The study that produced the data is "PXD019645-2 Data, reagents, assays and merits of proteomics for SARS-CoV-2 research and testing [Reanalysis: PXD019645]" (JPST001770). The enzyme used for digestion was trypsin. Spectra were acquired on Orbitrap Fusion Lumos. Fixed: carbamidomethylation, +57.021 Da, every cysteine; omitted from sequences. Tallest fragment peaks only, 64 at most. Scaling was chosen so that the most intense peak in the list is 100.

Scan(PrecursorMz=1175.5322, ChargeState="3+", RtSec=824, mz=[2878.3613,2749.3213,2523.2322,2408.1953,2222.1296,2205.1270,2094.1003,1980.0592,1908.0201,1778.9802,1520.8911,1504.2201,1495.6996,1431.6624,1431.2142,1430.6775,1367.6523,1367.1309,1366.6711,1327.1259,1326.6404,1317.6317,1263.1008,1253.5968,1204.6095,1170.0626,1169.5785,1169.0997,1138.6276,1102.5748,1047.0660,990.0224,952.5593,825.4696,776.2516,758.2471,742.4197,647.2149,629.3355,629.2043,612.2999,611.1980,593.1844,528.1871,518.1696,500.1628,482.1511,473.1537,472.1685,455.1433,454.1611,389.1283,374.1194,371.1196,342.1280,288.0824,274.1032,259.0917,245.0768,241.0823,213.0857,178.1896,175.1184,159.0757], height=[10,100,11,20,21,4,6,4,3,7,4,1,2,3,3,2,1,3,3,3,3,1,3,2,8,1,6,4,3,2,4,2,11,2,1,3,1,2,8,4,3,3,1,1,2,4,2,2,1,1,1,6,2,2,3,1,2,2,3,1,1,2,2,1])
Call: TGDDEEEPEDADENAEEELLRGEPLLPAGTQR (confidence 99%)
Modified residues: none
Molecular formula: C144H226N40O63
Monoisotopic mass: 3523.5710 Da
Mass error: +1.1 ppm
Bonds covered: 22 of 31
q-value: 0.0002
Precursor neutral mass: 3523.575 Da
Residues the ladder does not order: T1-G2, L19-R21, G22-E23, P24-L25, P27-Q31
Fragment matches: y25 = 2749.3213, y20 = 2222.1296, y22 = 2408.1953, y23 = 2523.2322, y9 = 952.5593, y26 = 2878.3613, y22^2 = 1204.6095, y6 = 629.3355, y16 = 1778.9802, b4 = 389.1283, y14 = 1520.8911, b6-H2O = 629.2043, y19^2 = 1047.0660, y21^2 = 1169.0997, y20-NH3 = 2205.1270, b5-H2O = 500.1628, y25-NH3^2 = 1366.6711, y24^2 = 1326.6404, y17 = 1908.0201, b7-H2O = 758.2471, y11 = 1138.6276, DE internal = 245.0768, y6-NH3 = 612.2999, PED internal = 342.1280, y15^2 = 825.4696, b3 = 274.1032, EE internal = 259.0917, y1 = 175.1184, y27-NH3^2 = 1495.6996, b5 = 518.1696, b4-H2O = 371.1196, b6 = 647.2149, y18^2 = 990.0224, y20-H2O^2 = 1102.5748, y26-H2O^2 = 1430.6775, DEE internal = 374.1194, y23-NH3^2 = 1253.5968, EE-H2O internal = 241.0823, b7 = 776.2516, b2 = 159.0757, y7 = 742.4197, y27^2 = 1504.2201, y24-H2O^2 = 1317.6317, GDD internal = 288.0824